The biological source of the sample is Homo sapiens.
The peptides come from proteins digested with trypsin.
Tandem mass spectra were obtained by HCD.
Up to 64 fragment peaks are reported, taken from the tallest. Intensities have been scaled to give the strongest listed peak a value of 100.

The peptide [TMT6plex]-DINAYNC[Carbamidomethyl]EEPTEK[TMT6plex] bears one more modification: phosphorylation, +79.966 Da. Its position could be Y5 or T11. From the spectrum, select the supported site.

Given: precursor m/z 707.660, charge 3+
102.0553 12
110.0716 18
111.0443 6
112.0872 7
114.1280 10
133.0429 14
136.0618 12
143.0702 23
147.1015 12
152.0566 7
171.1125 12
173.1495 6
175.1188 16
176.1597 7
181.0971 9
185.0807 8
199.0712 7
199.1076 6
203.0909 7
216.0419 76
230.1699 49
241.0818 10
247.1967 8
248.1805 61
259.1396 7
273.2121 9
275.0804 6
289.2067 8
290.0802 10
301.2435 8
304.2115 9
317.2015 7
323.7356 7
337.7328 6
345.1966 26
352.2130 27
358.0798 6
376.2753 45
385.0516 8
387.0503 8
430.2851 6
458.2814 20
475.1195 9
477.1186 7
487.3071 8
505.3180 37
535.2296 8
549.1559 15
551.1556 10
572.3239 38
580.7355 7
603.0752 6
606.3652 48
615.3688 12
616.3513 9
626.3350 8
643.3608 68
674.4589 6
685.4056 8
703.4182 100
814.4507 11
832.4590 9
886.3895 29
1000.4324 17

y3 at 606.3652, y4 at 703.4182 and b5 at 886.3895 can be explained by Y5 but not by T11. Site assignment: Y5 ([TMT6plex]-DINAY[Phospho]NC[Carbamidomethyl]EEPTEK[TMT6plex]).

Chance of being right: 99%
Assignments: 102.0553 imm. E | 133.0429 imm. C(cam) | 171.1125 int. PT-CO | 181.0971 int. PT-H2O | 199.1076 int. PT | 216.0419 imm. Y(ph) | 230.1699 cleaved tag | 275.0804 int. NC[Carbamidomethyl] | 290.0802 int. C[Carbamidomethyl]E | 317.2015 a1 | 345.1966 b1 | 352.2130 y4++ | 358.0798 int. Y[Phospho]N | 376.2753 y1 | 430.2851 a2 | 458.2814 b2 | 487.3071 y2-H2O | 505.3180 y2 | 572.3239 b3 | 606.3652 y3 | 615.3688 a4 | 626.3350 b4-NH3 | 643.3608 b4 | 685.4056 y4-H2O | 703.4182 y4 | 814.4507 y5-H2O | 832.4590 y5 | 886.3895 b5 | 1000.4324 b6